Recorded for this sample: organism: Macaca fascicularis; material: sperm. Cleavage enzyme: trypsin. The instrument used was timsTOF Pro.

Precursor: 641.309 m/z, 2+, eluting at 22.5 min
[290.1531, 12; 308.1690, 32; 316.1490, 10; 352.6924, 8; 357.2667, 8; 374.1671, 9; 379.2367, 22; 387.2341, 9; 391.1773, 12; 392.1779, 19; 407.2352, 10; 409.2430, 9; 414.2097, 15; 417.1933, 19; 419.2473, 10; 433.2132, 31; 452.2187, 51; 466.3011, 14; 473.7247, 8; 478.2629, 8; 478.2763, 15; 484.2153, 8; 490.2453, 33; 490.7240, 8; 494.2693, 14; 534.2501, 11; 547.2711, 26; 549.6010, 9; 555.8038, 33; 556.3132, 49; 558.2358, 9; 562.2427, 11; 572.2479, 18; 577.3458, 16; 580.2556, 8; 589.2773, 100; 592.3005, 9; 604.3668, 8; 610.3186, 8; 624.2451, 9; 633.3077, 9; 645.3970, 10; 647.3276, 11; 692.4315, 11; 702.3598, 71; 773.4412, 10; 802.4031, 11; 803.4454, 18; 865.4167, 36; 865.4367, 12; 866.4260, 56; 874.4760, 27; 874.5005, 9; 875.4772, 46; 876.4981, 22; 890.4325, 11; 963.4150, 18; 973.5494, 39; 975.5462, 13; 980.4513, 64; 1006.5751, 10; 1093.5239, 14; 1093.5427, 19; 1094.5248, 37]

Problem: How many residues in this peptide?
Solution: Residues: 10.

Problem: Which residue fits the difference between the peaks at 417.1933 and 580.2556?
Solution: A gap of 163.0623 fits tyrosine (Y), residue mass 163.0633.

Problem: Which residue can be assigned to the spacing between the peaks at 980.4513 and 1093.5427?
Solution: gap=113.0914; residue=leucine or isoleucine (L/I); residue mass=113.0841

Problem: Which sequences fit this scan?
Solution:
#1 STLDYLHYNR (prob. 99%)

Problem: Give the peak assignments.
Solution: 589.28 y4 | 702.36 y5 | 980.45 y7 | 452.22 y3 | 433.21 y6++ | 547.27 y8++ | 392.18 LDY internal | 1093.54 y8 | 417.19 b4 | 963.42 y7-NH3 | 572.25 y4-NH3 | 414.21 YLH internal | 865.44 y6 | 562.24 b5-H2O | 580.26 b5 | 490.72 y7++

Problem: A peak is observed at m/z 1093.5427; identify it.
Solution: The ion observed at m/z 1093.5427 is y8. It represents the last 8 residues (LDYLHYNR), charge 1+.

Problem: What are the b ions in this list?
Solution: b4 and b5.

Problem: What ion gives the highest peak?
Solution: The peak at m/z 589.2773 is assigned to y4, which represents the last 4 residues (HYNR), charge 1+.

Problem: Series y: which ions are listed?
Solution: y3, y4, y5, y6, y7 and y8.